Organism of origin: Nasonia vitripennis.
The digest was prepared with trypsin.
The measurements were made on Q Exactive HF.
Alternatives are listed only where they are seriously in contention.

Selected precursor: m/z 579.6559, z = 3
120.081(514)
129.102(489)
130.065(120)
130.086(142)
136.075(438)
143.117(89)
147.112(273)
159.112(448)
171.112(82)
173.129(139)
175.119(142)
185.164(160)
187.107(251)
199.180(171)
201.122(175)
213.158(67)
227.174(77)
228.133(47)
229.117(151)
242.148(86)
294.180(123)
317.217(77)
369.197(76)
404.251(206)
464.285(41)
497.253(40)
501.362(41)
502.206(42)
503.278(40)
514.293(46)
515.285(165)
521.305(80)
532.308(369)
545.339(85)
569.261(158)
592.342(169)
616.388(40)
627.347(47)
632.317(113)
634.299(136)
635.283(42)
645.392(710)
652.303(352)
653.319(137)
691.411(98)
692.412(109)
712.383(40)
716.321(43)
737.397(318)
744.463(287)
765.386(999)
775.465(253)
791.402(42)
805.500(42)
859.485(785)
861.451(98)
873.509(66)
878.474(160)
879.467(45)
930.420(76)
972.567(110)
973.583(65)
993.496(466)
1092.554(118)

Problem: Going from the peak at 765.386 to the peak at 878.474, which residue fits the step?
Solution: The observed gap, 113.088, agrees with the residue mass of leucine or isoleucine (L/I), 113.084.

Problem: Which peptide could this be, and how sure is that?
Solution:
1. TRYGSSLLDVIQSGLK [0.99]

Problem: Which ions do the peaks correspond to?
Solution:
mz,ion
147.112,y1
317.217,y3
159.112,y3++
404.251,y4
532.308,y5
645.392,y6
744.463,y7
859.485,y8
972.567,y9
652.303,b6
765.386,b7
878.474,b8
993.496,b9
497.253,b9++
129.102,y1-H2O
130.086,y1-NH3
514.293,y5-H2O
515.285,y5-NH3
634.299,b6-H2O
861.451,b8-NH3
737.397,a7
173.129,internal-SL-CO
185.164,internal-VI-CO
199.180,internal-LL-CO
201.122,internal-SL
213.158,internal-VI
227.174,internal-LL
229.117,internal-LD
242.148,internal-IQ
136.075,Imm-Y
Apparently also in the isolation window: VAGGALEDSELVAGVAFK (3+, m/z 578.31): b2 171.112, b3 228.133, y2 294.180, y4 464.285, y5 521.305, y6 592.342, y7 691.411